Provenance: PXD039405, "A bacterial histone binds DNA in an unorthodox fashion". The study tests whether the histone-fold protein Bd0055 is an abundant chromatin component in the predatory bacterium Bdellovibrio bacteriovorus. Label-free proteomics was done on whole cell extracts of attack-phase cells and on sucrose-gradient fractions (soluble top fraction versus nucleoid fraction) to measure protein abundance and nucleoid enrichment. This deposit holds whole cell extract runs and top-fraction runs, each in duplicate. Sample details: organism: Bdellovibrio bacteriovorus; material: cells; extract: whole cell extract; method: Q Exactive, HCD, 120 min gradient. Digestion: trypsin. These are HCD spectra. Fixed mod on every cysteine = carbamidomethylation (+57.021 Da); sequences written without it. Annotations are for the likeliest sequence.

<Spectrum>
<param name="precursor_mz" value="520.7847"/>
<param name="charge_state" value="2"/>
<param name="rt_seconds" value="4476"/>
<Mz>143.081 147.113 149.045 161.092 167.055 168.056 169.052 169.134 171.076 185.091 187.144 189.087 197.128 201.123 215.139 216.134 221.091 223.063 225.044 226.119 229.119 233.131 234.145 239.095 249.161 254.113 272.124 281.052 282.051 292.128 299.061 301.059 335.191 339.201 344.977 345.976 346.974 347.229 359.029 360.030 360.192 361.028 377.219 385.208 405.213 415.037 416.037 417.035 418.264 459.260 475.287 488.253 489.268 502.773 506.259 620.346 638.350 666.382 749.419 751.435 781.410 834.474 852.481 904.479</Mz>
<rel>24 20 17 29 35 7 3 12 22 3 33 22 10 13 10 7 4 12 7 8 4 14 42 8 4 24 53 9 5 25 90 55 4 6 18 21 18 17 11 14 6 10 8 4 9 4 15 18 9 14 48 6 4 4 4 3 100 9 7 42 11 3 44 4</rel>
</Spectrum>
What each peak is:
147.113 → y1 +K
234.145 → y2 +S
347.229 → y3 +L
418.264 → y4 +A
475.287 → y5 +G
638.350 → y6 +Y
751.435 → y7 +L
852.481 → y8 +T
189.087 → b2 +ST
216.134 → y2-H2O
834.474 → y8-H2O
171.076 → b2-H2O
272.124 → b3-H2O
385.208 → b4-H2O
161.092 → a2
187.144 → int TL-CO
197.128 → int TL-H2O
201.123 → int LS
215.139 → int TL
221.091 → int YG
292.128 → int YGA
405.213 → int LYGA
Proposed sequence: STTLYGALSK 0.99
Mass error: -0.1 ppm | Matched intensity: 50% | Neutral mass: 1039.555 Da